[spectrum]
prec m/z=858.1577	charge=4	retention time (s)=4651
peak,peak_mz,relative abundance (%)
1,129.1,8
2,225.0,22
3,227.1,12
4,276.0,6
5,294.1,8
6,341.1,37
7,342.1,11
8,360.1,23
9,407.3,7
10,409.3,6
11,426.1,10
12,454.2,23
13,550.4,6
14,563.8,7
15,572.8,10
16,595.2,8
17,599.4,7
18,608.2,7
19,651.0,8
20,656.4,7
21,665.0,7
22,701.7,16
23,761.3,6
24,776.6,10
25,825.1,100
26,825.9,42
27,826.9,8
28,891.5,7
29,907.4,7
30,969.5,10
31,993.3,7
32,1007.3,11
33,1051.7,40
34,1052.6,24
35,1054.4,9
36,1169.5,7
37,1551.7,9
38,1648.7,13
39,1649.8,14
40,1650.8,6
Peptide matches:
1) SHC(diox)IAEVEKDAIPENLPPLTADFAEDKDVCK 0.40
Annotation: 907.4 [y8]; 454.2 [y8++]; 1054.4 [y9 +F]; 1169.5 [y10 +D]; 1551.7 [y14]; 776.6 [y14++]; 1648.7 [y15 +P]; 825.1 [y15++]; 550.4 [y15+++]; 1051.7 [y19++]; 701.7 [y19+++]; 225.0 [b2 +SH]; 360.1 [b3 +C(diox)]; 572.8 [b10++]; 608.2 [b11++ +A]; 665.0 [b12++ +I]; 891.5 [b16++]; 129.1 [y1-H2O]; 1649.8 [y15 isotope]

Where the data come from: Sample organism: Xenopus laevis. Recorded for this sample: material: egg extract; extract: biotinylated H3.3 N-terminal tail peptide pull-down, streptavidin beads. The sample was digested using trypsin. Peptides were fragmented with HCD and the spectra were recorded on Orbitrap Fusion. Low-resolution MS/MS; allow 0.5 m/z on fragment masses.